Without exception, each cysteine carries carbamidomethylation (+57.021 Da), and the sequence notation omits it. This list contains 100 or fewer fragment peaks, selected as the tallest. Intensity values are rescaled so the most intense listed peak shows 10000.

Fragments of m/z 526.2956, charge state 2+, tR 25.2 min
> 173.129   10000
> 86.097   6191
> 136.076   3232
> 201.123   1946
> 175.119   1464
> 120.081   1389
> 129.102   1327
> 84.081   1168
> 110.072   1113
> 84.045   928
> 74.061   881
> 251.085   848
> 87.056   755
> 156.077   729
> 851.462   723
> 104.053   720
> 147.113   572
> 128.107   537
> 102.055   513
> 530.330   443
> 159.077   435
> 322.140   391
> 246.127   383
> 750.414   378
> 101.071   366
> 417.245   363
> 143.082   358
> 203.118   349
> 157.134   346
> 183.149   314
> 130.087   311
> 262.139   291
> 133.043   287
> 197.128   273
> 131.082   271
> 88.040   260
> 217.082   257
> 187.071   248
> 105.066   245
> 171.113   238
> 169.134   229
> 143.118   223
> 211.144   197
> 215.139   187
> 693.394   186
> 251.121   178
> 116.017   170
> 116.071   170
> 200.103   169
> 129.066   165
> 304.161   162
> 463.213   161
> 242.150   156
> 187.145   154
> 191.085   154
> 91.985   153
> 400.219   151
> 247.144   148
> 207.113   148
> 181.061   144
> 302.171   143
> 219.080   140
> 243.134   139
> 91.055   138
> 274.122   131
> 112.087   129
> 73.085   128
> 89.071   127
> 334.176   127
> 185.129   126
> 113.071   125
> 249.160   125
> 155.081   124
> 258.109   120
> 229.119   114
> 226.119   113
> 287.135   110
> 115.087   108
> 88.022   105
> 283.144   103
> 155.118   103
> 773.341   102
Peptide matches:
1. SITGYILER (99%)
Elemental formula: C47H78N12O15; Error: +5.4 ppm; Share of listed intensity explained: 62%; Precursor neutral mass: 1050.577 Da
Peak labels:
m/z 175.12: y1
m/z 304.16: y2
m/z 417.25: y3
m/z 530.33: y4
m/z 693.39: y5
m/z 750.41: y6
m/z 851.46: y7
m/z 201.12: b2
m/z 302.17: b3
m/z 287.14: y2-NH3
m/z 400.22: y3-NH3
m/z 173.13: a2
m/z 131.08: int TG-CO
m/z 159.08: int TG
m/z 187.15: int IT-CO
m/z 197.13: int IT-H2O
m/z 215.14: int IT
m/z 243.13: int LE
m/z 322.14: int TGY
m/z 334.18: int GYI
m/z 74.06: immonium T
m/z 84.05: immonium E-H2O
m/z 86.10: immonium L/I
m/z 102.06: immonium E
m/z 112.09: immonium R-NH3
m/z 136.08: immonium Y

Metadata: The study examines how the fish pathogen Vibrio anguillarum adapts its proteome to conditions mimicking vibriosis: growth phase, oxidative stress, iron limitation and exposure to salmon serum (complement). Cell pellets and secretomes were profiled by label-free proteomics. Conditions of this sample: organism: Vibrio anguillarum. Protease for the digest: trypsin. Run on Q Exactive, fragmented with HCD.